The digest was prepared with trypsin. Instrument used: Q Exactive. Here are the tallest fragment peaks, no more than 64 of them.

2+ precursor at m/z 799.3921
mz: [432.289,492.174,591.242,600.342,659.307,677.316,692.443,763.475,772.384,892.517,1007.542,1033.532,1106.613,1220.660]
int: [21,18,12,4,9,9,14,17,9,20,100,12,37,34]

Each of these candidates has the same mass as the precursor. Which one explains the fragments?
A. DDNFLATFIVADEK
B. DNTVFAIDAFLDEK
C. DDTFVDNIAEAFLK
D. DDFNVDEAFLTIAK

Answer D: DDFNVDEAFLTIAK.

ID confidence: high
Ions assigned: [(1007.542, "y_9+"), (1106.613, "y_10+"), (1220.660, "y_11+"), (432.289, "y_4+"), (892.517, "y_8+"), (492.174, "b_4+"), (763.475, "y_7+"), (692.443, "y_6+"), (591.242, "b_5+")]